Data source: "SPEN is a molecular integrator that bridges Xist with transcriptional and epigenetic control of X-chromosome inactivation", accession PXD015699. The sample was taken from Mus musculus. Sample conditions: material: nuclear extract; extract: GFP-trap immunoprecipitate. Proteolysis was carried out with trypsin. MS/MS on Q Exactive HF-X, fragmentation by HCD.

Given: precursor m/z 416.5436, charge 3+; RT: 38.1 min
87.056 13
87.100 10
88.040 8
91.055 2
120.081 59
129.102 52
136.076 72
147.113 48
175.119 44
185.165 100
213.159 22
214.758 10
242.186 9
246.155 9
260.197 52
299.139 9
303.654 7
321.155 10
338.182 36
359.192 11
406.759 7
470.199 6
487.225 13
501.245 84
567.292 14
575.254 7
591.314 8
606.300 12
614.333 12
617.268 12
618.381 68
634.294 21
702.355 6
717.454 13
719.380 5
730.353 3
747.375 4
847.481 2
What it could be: {"NSREFLYYR": "99%"}
Elemental formula: C57H82N16O16 | Theoretical neutral mass: 1246.6095 Da | Error: -0.4 ppm | Intensity explained: 48% | Cleavages seen: 6 of 8 | Source protein: SURP and G-patch domain-containing protein 1 (Sugp1, Q8CH02) | Protein positions: 223-231 | Protein's organism: Mus musculus | Observed mass: 1246.609 Da
Explained peaks: a1 87.056; imm. F 120.081; imm. Y 136.076; y1 175.119; y2-NH3 321.155; y2 338.182; b4-NH3 470.199; b4 487.225; y3 501.245; y8²⁺ 567.292; a5 606.300; y4 614.333; b5-NH3 617.268; b5 634.294; a6 719.380; b6-NH3 730.353; b6 747.375